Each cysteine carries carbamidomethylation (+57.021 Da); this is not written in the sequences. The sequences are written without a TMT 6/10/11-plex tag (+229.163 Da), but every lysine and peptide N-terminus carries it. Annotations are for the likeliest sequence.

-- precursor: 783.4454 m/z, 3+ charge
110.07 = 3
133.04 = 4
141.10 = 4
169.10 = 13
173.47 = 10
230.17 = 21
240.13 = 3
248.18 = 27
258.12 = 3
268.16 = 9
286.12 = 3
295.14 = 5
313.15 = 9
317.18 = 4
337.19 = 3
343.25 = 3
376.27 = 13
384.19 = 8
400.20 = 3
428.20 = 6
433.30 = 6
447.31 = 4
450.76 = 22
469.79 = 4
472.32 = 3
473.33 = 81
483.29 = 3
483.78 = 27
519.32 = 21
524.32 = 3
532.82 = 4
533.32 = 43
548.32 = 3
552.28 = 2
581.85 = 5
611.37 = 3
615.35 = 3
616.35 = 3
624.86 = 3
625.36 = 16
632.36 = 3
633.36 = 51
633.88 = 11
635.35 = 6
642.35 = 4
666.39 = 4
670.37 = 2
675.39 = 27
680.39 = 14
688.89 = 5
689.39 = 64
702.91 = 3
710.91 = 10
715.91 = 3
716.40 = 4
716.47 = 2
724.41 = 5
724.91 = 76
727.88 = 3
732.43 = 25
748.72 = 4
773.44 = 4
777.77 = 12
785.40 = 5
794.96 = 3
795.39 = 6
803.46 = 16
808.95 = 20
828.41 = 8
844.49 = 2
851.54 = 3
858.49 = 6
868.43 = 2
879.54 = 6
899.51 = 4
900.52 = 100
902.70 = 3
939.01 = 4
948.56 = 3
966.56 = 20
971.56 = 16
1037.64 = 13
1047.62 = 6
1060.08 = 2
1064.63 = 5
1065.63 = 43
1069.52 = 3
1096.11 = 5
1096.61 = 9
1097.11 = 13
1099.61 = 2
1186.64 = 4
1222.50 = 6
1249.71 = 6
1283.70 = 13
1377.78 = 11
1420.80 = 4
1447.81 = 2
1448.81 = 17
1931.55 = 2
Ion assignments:
133.04,imm C(cam)
141.10,int AP-CO
169.10,int AP
230.17,cleaved tag
240.13,int APA
268.16,int PAV
295.14,int PSQ-H2O
313.15,int PSQ
317.18,y3++
376.27,y1
384.19,int PSQA
428.20,int PAVC
450.76,y6++
473.33,y2
483.78,b4++
524.32,b5-H2O++
533.32,b5++
552.28,int PSQAPA
581.85,b6++
615.35,y3-H2O
616.35,b7-H2O++
625.36,b7++
633.36,y3
642.35,y10++
680.39,b8-H2O++
689.39,b8++
715.91,b9-H2O++
716.40,b9-NH3++
716.47,b2
724.91,b9++
732.43,y4
773.44,b10++
777.77,parent-NH3+++
803.46,y5
808.95,b11++
851.54,a3
858.49,b12++
879.54,b3
900.52,y6
948.56,b4-H2O
966.56,b4
971.56,y7
1037.64,a5
1047.62,b5-H2O
1065.63,b5
1099.61,y8
1186.64,y9
1249.71,b7
1283.70,y10
1377.78,b8
1448.81,b9
Best candidate: EKYSVPSQAPAVCPK
ID confidence: 0.98
Molecular formula: C97[13C]12H177N22[15N]3O29S
Monoisotopic mass: 2347.3178 Da
Error: -1.5 ppm
Backbone bonds with an ion: 13 of 14
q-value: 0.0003
Source protein: Uncharacterized protein (CTHT_0034390, G0S669)
Location: 266-280
Species: Chaetomium thermophilum
Residues the ladder does not order: E1-K2

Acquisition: The sample originates from Thermochaetoides thermophila. Conditions of this sample: strain: CGMCC 3.17990; material: mycelium; medium: CCM medium; time: 3 days growth; temperature: 30, 50 and 55 °C mixed in one TMT set; fraction: 13. Proteins were subjected to digestion with trypsin. Fragmentation by HCD; spectra measured on Q Exactive Plus.